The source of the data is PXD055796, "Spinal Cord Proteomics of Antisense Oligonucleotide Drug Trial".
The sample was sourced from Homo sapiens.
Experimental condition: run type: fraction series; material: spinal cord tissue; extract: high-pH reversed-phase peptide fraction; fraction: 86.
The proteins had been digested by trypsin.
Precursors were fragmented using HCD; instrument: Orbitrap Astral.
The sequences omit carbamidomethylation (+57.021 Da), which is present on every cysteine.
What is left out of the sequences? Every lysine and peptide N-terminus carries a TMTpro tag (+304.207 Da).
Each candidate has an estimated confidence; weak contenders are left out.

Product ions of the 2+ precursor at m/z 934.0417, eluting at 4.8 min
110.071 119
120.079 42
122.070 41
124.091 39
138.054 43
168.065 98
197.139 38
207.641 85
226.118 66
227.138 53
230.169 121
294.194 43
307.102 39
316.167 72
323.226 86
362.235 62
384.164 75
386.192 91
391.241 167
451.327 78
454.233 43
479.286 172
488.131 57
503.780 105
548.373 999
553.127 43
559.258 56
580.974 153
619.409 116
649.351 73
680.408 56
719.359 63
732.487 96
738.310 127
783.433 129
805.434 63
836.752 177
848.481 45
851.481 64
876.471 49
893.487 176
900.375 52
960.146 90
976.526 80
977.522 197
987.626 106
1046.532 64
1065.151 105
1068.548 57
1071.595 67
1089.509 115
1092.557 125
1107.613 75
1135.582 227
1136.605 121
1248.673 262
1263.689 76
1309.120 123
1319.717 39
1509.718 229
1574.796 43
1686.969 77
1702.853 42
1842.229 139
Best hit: TGGEVGATSALAPK 98%
Elemental formula: C69[13C]14H141N17[15N]4O26 | Theoretical neutral mass: 1866.0708 Da | Explained intensity: 34% | Bonds covered: 8 of 13 | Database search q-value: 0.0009 | Protein: Large ribosomal subunit protein uL11 (RPL12, P30050) | Residues: 18-31 | Neutral mass: 1866.069 Da
Annotation:
* 451.33 = y1
* 548.37 = y2
* 619.41 = y3
* 649.35 = b4
* 732.49 = y4
* 805.43 = b6
* 848.48 = a7
* 876.47 = b7
* 977.52 = b8
* 1046.53 = b9-H2O
* 1135.58 = b10
* 1248.67 = b11
* 1319.72 = b12